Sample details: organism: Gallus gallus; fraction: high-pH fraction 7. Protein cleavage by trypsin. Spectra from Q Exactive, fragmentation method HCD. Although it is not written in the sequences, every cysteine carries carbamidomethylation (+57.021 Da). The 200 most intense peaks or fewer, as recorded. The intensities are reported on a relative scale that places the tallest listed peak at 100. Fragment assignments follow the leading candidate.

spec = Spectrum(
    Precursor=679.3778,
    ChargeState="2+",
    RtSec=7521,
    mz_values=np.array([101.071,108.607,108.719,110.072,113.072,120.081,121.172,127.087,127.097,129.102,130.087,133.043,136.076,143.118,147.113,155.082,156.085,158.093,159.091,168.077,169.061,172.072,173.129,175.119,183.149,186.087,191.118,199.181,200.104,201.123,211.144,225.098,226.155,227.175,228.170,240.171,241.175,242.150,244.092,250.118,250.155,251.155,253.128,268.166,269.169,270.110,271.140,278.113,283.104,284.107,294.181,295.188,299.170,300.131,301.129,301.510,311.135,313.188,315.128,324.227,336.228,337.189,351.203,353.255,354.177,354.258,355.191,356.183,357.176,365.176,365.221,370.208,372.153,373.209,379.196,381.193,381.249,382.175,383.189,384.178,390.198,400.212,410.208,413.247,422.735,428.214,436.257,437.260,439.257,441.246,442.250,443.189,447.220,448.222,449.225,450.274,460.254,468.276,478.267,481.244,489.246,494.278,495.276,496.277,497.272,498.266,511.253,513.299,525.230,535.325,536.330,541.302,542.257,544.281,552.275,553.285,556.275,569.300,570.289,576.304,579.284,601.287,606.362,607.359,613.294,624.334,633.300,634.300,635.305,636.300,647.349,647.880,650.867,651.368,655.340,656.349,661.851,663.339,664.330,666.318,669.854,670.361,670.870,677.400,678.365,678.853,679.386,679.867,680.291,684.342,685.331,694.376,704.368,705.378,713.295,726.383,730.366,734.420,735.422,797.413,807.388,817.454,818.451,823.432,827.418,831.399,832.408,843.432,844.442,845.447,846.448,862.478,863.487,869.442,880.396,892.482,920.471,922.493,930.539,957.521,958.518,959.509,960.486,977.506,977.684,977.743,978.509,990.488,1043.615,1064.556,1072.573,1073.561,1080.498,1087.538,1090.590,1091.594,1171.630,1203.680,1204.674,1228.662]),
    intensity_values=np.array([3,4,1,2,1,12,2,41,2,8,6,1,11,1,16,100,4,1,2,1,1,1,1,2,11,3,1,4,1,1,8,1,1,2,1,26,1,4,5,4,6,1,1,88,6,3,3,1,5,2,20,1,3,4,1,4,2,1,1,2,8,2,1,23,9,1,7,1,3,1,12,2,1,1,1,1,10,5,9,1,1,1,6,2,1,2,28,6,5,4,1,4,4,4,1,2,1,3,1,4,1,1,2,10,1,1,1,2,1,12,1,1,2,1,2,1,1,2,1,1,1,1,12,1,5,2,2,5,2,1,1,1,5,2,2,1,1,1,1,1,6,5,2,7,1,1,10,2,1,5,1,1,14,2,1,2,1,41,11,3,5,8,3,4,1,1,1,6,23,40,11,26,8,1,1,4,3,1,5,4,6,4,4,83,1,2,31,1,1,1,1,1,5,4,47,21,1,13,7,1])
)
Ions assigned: 147.113 (y1), 294.181 (y2), 365.221 (y3), 436.257 (y4), 535.325 (y5), 606.362 (y6), 677.400 (y7), 734.420 (y8), 862.478 (y9), 977.506 (y10), 1090.590 (y11), 1203.680 (y12), 650.867 (y13 2+), 155.082 (b2), 268.166 (b3), 381.249 (b4), 496.277 (b5), 624.334 (b6), 823.432 (b9), 922.493 (b10), 129.102 (y1-H2O), 130.087 (y1-NH3), 845.447 (y9-NH3), 960.486 (y10-NH3), 1072.573 (y11-H2O), 1073.561 (y11-NH3), 250.155 (b3-H2O), 478.267 (b5-H2O), 664.330 (b7-NH3), 127.087 (a2), 240.171 (a3), 353.255 (a4), 158.093 (internal-QG-CO), 183.149 (internal-PL-CO), 186.087 (internal-QG), 199.181 (internal-LL-CO), 200.104 (internal-GAA), 211.144 (internal-PL), 227.175 (internal-LL), 242.150 (internal-AAV), 299.170 (internal-GAAV), 313.188 (internal-AAVA), 324.227 (internal-PLL), 357.176 (internal-LDQ), 372.153 (internal-DQGA), 439.257 (internal-PLLD), 101.071 (immonium Q), 120.081 (immonium F), 156.085 (b2 M+1), 241.175 (a3 M+1), 251.155 (b3-H2O M+1), 269.169 (b3 M+1), 354.258 (a4 M+1), 437.260 (y4 M+1), 536.330 (y5 M+1), 651.368 (y13 2+ M+1), 735.422 (y8 M+1), 846.448 (y9-NH3 M+1), 863.487 (y9 M+1), 978.509 (y10 M+1), 1091.594 (y11 M+1), 1204.674 (y12 M+1)
Ranking:
1. GPLLDQGAAVAAFK, secure, 99%
PTMs: none
Chemical formula: C62H100N16O18
Theoretical neutral mass: 1356.7402 Da
Mass error: +0.7 ppm
Share of listed intensity explained: 71%
Backbone bonds with an ion: 13 of 13
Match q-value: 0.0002
Precursor neutral mass: 1356.741 Da
Order taken from the database: none
Further peaks fit a co-eluting peptide: ADGALLLGASGLSGR (2+, m/z 679.37): 175.119 (y1), 244.092 (b3), 315.128 (b4), 428.214 (b5), 541.302 (b6), 647.349 (y7), 704.368 (y8), 817.454 (y9), 930.539 (y10)